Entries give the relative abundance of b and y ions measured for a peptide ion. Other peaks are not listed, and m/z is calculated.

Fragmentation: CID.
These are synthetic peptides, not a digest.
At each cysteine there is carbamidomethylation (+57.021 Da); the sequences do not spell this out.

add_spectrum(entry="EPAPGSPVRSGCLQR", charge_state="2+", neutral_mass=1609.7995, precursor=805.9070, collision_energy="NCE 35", mass_to_charge=[633.314,657.341,692.859,720.346,741.386,1436.695], h=[3,4,6,2,100,2], assignment=["y(5)","y(12)++","y(13)++","y(6)","y(14)++","b(14)"])

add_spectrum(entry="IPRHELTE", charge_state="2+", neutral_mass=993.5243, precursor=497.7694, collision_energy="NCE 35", mass_to_charge=[148.060,211.144,249.108,317.177,362.192,367.245,373.719,392.701,424.243,441.227,491.235,504.304,628.294,633.347,746.431,784.395,847.478,881.448], h=[5,1,52,12,4,17,46,3,100,79,4,8,7,35,82,6,9,14], assignment=["y(1)","b(2)","y(2)","b(5)++","y(3)","b(3)","b(6)++","y(6)++","b(7)++","y(7)++","y(4)","b(4)","y(5)","b(5)","b(6)","y(6)","b(7)","y(7)"])

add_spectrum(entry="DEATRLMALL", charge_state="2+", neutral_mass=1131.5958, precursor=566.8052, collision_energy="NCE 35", mass_to_charge=[245.186,316.223,417.162,444.770,447.264,501.258,509.292,573.263,686.347,716.449,817.387,888.534,1001.508], h=[12,9,2,14,4,100,3,2,5,3,29,35,16], assignment=["y(2)","y(3)","b(4)","y(8)++","y(4)","b(9)++","y(9)++","b(5)","b(6)","y(6)","b(7)","y(8)","b(9)"])

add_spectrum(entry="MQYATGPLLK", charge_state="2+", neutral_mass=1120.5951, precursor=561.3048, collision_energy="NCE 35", mass_to_charge=[260.106,423.170,470.334,494.207,495.785,527.355,595.254,628.403,652.276,699.440,862.413,975.497,990.562], h=[36,15,6,7,4,16,6,17,2,27,100,5,4], assignment=["b(2)","b(3)","y(4)","b(4)","y(9)++","y(5)","b(5)","y(6)","b(6)","y(7)","b(8)","b(9)","y(9)"])

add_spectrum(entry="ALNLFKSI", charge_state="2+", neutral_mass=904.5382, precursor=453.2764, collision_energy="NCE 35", mass_to_charge=[132.102,185.128,219.134,299.171,344.213,347.229,361.216,387.729,412.255,417.758,494.297,559.324,607.381,687.419,721.424,774.451], h=[4,26,34,26,1,15,19,12,37,6,67,29,30,32,100,30], assignment=["y(1)","b(2)","y(2)","b(3)","b(6)++","y(3)","y(6)++","b(7)++","b(4)","y(7)++","y(4)","b(5)","y(5)","b(6)","y(6)","b(7)"])

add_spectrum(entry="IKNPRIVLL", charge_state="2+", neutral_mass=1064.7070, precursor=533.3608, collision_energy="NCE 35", mass_to_charge=[242.186,245.186,356.229,411.271,412.771,453.282,457.338,467.813,476.819,609.383,613.440,710.492,722.467,821.536,824.535,934.620,952.630], h=[10,6,10,17,1,4,1,100,31,1,1,25,2,21,53,6,2], assignment=["b(2)","y(2)","b(3)","b(7)++","y(7)++","b(4)","y(4)","b(8)++","y(8)++","b(5)","y(5)","y(6)","b(6)","b(7)","y(7)","b(8)","y(8)"])

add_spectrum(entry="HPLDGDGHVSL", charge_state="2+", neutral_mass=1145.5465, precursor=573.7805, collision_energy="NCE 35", mass_to_charge=[219.134,235.119,260.629,318.202,415.183,463.230,464.717,505.251,508.233,512.283,635.278,684.331,692.300,799.358,829.359,912.442,928.427,1009.495], h=[6,35,6,3,91,3,100,38,59,12,9,6,6,6,21,29,6,12], assignment=["y(2)","b(2)","b(5)++","y(3)","b(8)++","b(4)","b(9)++","y(10)++","b(10)++","y(5)","b(6)","y(7)","b(7)","y(8)","b(8)","y(9)","b(9)","y(10)"])

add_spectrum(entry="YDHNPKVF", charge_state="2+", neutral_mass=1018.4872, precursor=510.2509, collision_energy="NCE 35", mass_to_charge=[166.086,245.655,265.155,265.603,279.098,302.676,371.206,378.177,393.250,416.156,427.711,428.719,490.302,530.199,604.345,627.252,741.404,755.347,854.416,856.431], h=[31,2,16,2,3,1,49,13,5,27,100,26,15,17,31,3,5,22,44,2], assignment=["y(1)","y(4)++","y(2)","b(4)++","b(2)","y(5)++","y(6)++","b(6)++","y(3)","b(3)","b(7)++","y(7)++","y(4)","b(4)","y(5)","b(5)","y(6)","b(6)","b(7)","y(7)"])

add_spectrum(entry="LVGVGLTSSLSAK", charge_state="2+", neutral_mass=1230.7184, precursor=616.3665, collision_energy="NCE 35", mass_to_charge=[213.160,270.181,305.182,369.250,418.266,426.271,481.779,505.298,510.290,539.355,559.824,592.330,640.403,693.378,727.435,806.462,863.483,927.551,962.552,1014.583,1019.573,1085.620], h=[12,10,5,14,2,5,1,6,15,12,7,16,4,35,3,16,100,3,8,2,69,1], assignment=["b(2)","b(3)","y(3)","b(4)","y(4)","b(5)","y(10)++","y(5)","y(11)++","b(6)","y(12)++","y(6)","b(7)","y(7)","b(8)","y(8)","y(9)","b(10)","y(10)","b(11)","y(11)","b(12)"])

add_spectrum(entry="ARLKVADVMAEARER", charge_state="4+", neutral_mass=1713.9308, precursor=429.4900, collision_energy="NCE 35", mass_to_charge=[171.118,175.119,228.146,266.154,284.700,304.162,320.219,321.168,328.860,341.230,366.193,377.732,431.714,469.325,471.266,481.248,492.787,496.605,514.280,528.305,531.300,538.761,568.393,574.280,592.826,623.814,639.430,754.457], h=[2,6,4,100,14,3,8,2,1,4,11,12,1,21,4,62,2,2,9,2,2,46,6,37,12,12,2,2], assignment=["b(3)++","y(1)","b(2)","y(4)++","b(5)++","y(2)","b(6)++","y(8)+++","b(9)+++","b(3)","y(6)++","b(7)++","y(7)++","b(4)","b(13)+++","y(8)++","b(9)++","y(13)+++","b(14)+++","b(10)++","y(4)","y(9)++","b(5)","y(10)++","b(11)++","y(11)++","b(6)","b(7)"])

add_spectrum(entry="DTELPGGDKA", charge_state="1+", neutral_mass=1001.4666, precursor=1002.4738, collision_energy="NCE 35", mass_to_charge=[390.198,447.220,459.209,544.273,657.357,670.304,785.331,786.399,887.447,913.426], h=[2,2,1,100,28,2,4,5,38,4], assignment=["y(4)","y(5)","b(4)","y(6)","y(7)","b(7)","b(8)","y(8)","y(9)","b(9)"])

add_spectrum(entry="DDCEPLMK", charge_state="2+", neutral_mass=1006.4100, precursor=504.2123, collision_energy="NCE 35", mass_to_charge=[147.113,231.061,244.649,278.153,389.185,391.092,446.699,488.290,520.134,617.187,730.271,777.363,861.312], h=[6,22,10,13,80,31,19,100,23,53,9,71,29], assignment=["y(1)","b(2)","y(4)++","y(2)","y(6)++","b(3)","y(7)++","y(4)","b(4)","b(5)","b(6)","y(6)","b(7)"])